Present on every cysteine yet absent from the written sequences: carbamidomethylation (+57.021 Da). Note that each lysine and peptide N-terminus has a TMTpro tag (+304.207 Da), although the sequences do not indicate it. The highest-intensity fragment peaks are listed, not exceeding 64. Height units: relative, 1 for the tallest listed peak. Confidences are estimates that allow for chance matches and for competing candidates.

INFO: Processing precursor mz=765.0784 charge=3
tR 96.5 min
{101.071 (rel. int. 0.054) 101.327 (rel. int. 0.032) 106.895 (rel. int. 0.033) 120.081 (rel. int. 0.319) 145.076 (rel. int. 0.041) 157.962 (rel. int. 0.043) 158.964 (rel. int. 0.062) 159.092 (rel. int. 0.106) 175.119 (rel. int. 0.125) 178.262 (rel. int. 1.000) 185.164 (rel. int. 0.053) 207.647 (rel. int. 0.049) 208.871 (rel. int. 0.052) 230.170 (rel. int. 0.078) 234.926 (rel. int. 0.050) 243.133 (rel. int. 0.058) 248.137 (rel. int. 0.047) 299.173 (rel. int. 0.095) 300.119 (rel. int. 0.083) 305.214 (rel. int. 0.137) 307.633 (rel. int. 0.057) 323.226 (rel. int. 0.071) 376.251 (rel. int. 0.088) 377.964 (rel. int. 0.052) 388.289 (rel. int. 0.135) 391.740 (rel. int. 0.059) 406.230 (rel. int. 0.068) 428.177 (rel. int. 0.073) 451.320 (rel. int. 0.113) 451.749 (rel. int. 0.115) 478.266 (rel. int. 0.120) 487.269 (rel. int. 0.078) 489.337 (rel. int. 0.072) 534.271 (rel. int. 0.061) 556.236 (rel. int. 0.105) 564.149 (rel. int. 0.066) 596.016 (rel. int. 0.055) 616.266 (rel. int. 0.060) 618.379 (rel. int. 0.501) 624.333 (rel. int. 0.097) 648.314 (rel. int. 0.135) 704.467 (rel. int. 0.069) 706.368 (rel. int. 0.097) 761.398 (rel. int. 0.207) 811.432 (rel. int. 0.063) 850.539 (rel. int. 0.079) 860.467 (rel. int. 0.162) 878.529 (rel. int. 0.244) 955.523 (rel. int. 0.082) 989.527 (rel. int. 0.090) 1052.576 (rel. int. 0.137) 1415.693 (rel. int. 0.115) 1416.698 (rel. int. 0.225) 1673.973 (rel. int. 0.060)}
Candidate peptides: {"ALEFIPSDQQVINEMVR": "secure, 99%"}
Molecular formula: C95[13C]7H166N24[15N]2O31S | Calculated mass: 2292.2109 Da | Precursor mass error: +1.1 ppm | Explained intensity: 40% | Bond coverage: 9 of 16 | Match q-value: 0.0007 | Protein's organism: Mus musculus | Measured neutral mass: 2292.213 Da | Order not fixed by the main ion series: F4-I5, P6-Q10, E14-V16
Assignments: 101.071 (imm. Q) | 120.081 (imm. F) | 175.119 (y(1)) | 300.119 (int(PSD)) | 305.214 (cleaved tag) | 376.251 (b(1)) | 428.177 (int(PSDQ)) | 489.337 (b(2)) | 534.271 (y(4)) | 556.236 (int(PSDQQ)) | 618.379 (b(3)) | 648.314 (y(5)) | 761.398 (y(6)) | 850.539 (a(5)) | 860.467 (y(7)) | 878.529 (b(5)) | 1415.693 (y(12))

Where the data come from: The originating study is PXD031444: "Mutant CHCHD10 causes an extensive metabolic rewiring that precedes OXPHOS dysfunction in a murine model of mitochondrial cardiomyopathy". Sample organism: Mus musculus. Conditions of this sample: material: heart. The sample was digested using trypsin. Instrument used: Orbitrap Fusion Lumos. Fragmentation used: HCD.